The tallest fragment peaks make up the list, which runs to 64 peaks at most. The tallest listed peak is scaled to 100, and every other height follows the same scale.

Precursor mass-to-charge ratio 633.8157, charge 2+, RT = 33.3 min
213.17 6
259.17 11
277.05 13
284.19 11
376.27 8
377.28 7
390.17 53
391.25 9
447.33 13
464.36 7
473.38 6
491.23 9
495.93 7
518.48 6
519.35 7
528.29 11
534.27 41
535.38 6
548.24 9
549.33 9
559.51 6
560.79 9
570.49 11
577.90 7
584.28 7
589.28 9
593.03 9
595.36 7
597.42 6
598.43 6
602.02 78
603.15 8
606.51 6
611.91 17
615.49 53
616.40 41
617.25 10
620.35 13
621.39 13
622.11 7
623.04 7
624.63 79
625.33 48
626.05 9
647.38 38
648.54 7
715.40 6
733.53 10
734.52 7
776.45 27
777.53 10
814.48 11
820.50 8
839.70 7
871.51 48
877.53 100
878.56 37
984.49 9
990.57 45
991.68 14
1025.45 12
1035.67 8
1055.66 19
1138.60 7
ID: M(+15.99)EITEISATQK
Certainty: very high, 99%
PTMs: oxidation on M1 | Formula: C52H91N13O21S | Precursor mass error: -0.4 ppm | Bond coverage: 7 of 10 | Neutral mass: 1265.617 Da | Order not shown by the fragments: M1-E2, T9-K11
Fragment matches:
ion	m/z
y3	376.27
y4	447.33
y5	534.27
y6	647.38
y7	776.45
y8	877.53
y9	990.57
y9²⁺	495.93
b2	277.05
b3	390.17
b4	491.23
b5	620.35
b7	820.50
b2-H2O	259.17
b6-H2O	715.40
prec-H2O²⁺	624.63
b3 13C	391.25
y5 13C	535.38
y6 13C	648.54
y7 13C	777.53
y8 13C	878.56
y9 13C	991.68

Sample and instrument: The sample was prepared from Clostridioides difficile 050-P50-2011. Conditions of this sample: material: cells (cytoplasmic proteome); genotype: wild type; treatment: low iron; dose: 0.2 µM iron; time: exponential growth phase; medium: Clostridium difficile minimal medium (CDMM). The protein sample was treated with trypsin for digestion. Note that the data were acquired on LTQ Orbitrap Elite with CID fragmentation. Low-resolution MS/MS; allow 0.5 m/z on fragment masses.